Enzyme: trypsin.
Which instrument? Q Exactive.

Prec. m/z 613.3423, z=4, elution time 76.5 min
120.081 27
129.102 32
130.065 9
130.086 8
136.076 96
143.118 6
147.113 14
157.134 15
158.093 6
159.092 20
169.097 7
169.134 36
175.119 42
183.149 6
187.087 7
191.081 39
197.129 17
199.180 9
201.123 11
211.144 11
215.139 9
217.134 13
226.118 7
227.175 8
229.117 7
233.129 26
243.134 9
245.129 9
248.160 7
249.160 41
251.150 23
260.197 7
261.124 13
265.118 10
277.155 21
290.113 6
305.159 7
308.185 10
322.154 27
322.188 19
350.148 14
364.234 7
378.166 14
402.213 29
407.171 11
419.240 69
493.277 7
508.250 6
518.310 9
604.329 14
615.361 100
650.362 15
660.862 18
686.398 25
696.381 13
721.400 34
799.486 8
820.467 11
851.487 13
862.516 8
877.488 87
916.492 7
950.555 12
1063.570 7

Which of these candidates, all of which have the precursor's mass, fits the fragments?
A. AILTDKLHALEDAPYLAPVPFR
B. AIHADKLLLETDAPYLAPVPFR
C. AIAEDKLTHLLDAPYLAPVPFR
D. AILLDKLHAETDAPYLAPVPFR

B fits best. Totals of matched b and y ions: 10 for A, 12 for B, 10 for C and 10 for D.

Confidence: very high
Fragment assignments:
* 120.081 = imm F
* 136.076 = imm Y
* 157.134 = a2
* 158.093 = y1-NH3
* 169.097 = AP internal
* 169.134 = PV-CO internal
* 175.119 = y1
* 197.129 = PV internal
* 199.180 = LL-CO internal
* 215.139 = LE-CO internal
* 217.134 = PF-CO internal
* 227.175 = LL internal
* 233.129 = PY-CO internal
* 243.134 = LE internal
* 245.129 = PF internal
* 249.160 = YL-CO internal
* 251.150 = IH internal
* 261.124 = PY internal
* 277.155 = YL internal
* 305.159 = y2-NH3
* 308.185 = y5(2+)
* 322.188 = b3
* 402.213 = y3-NH3
* 419.240 = y3
* 508.250 = b5
* 518.310 = y4
* 615.361 = y5
* 660.862 = b12(2+)
* 686.398 = y6
* 696.381 = b13(2+)
* 799.486 = y7
* 862.516 = b8
Looks chimeric with: YWGVASFLQR [z=2] - b2 350.148, b3 407.171, y5 650.362, y6 721.400, y7 820.467, y8 877.488, y9 1063.570